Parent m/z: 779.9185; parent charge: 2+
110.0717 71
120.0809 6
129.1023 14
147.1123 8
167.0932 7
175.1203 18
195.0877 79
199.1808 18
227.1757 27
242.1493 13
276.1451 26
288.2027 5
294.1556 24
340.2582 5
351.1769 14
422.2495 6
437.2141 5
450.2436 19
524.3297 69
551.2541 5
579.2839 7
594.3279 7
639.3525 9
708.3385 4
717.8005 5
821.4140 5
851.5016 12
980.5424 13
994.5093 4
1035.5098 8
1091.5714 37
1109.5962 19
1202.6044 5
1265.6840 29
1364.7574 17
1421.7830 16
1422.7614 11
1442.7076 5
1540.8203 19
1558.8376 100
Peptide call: HGVGVEEIVDHVLR, confident
Mods: none
Elemental formula: C68H111N21O21
Intensity explained: 80%
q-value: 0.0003
Residues the ladder does not order: H11-V12
Labelled peaks:
y1 175.1203
y2 288.2027
y4 524.3297
y5 639.3525
y7 851.5016
y8 980.5424
y9 1109.5962
y11 1265.6840
y12 1364.7574
y13 1421.7830
b2 195.0877
b3 294.1556
b4 351.1769
b5 450.2436
b6 579.2839
b7 708.3385
b8 821.4140
b10 1035.5098
y9-H2O 1091.5714
b3-H2O 276.1451
a2 167.0932
a5 422.2495
precursor 1558.8376
imm. H 110.0717

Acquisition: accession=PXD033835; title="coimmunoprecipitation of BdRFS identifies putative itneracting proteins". organism=Brachypodium distachyon. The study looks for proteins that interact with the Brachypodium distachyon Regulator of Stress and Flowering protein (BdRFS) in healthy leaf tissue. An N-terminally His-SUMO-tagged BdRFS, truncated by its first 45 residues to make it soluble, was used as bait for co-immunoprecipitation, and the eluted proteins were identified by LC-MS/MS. Experimental condition: material: leaf; health: healthy; extract: co-immunoprecipitation eluate, in-gel trypsin digest. The proteins underwent trypsin digestion. Instrument = Q Exactive HF. Fragments with a clear isotope pattern were recalculated as singly charged ions.